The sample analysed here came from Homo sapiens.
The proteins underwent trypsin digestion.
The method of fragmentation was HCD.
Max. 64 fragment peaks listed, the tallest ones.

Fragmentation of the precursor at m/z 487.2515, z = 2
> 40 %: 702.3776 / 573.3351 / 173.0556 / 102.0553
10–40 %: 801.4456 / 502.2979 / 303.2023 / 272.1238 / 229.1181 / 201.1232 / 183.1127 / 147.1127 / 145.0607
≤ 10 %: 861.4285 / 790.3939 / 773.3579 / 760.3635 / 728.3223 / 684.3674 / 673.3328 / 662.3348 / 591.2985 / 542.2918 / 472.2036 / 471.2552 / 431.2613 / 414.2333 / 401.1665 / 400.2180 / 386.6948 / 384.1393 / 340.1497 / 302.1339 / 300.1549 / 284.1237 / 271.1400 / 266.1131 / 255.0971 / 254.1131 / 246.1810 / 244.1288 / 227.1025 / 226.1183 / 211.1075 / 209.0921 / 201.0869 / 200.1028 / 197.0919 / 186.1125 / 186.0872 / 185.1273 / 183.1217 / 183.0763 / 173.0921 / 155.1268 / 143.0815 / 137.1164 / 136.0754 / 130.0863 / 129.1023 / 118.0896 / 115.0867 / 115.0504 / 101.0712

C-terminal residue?
Lysine, written K.

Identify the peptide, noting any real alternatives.
#1 [+43.0058]-EVEAAQGVK, probability 99%

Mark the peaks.
147.1127 (y1), 246.1810 (y2), 303.2023 (y3), 431.2613 (y4), 502.2979 (y5), 573.3351 (y6), 702.3776 (y7), 801.4456 (y8), 173.0556 (b1), 272.1238 (b2), 401.1665 (b3), 472.2036 (b4), 728.3223 (b7), 129.1023 (y1-H2O), 130.0863 (y1-NH3), 414.2333 (y4-NH3), 684.3674 (y7-H2O), 254.1131 (b2-H2O), 145.0607 (a1), 244.1288 (a2), 115.0867 (AA-CO internal), 143.0815 (AA internal), 173.0921 (EA-CO internal), 183.0763 (EA-H2O internal), 186.0872 (QG internal), 200.1028 (AQ internal), 201.0869 (EA internal), 201.1232 (VE-CO internal), 211.1075 (VE-H2O internal), 229.1181 (VE internal), 271.1400 (AAQ internal), 300.1549 (VEA internal), 101.0712 (imm Q), 102.0553 (imm E)

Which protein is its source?
Eukaryotic translation initiation factor 5B (EIF5B, O60841), residues 924 to 932.

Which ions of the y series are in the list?
y1, y2, y3, y4, y5, y6, y7 and y8.